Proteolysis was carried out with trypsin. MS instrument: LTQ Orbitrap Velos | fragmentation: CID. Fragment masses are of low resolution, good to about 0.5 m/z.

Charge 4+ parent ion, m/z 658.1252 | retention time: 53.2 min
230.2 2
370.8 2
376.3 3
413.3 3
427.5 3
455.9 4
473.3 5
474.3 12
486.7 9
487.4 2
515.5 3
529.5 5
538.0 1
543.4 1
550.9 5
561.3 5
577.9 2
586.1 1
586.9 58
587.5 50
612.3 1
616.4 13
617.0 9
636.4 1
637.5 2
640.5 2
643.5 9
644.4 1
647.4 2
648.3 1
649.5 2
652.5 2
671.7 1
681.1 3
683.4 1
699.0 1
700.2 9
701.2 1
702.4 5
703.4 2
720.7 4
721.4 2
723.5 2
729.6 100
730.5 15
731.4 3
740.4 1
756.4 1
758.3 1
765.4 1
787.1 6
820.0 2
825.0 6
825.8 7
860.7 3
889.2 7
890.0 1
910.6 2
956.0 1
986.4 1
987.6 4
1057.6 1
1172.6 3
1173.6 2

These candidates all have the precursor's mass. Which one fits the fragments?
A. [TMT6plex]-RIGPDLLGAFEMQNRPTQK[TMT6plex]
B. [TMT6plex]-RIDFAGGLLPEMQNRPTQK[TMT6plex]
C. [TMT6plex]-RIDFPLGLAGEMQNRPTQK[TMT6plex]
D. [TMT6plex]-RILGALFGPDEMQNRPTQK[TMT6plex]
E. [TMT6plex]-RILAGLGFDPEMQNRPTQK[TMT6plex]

Option E, [TMT6plex]-RILAGLGFDPEMQNRPTQK[TMT6plex].

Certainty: firm, 99%
Labelled peaks:
729.6,y_10(2+)
586.9,b_9(2+)
616.4,y_8(2+)
700.2,b_11(2+)
643.5,b_15(3+)
486.7,y_10(3+) or y_6(2+)
889.2,y_13(2+)
787.1,y_11(2+)
529.5,b_8(2+)
550.9,y_7(2+)
702.4,y_4
455.9,b_7(2+)
1172.6,b_9
681.1,y_9(2+)
376.3,y_1
427.5,b_6(2+)
860.7,y_12(2+)
370.8,b_5(2+)
703.4,y_4 M+1
910.6,b_7
1173.6,b_9 M+1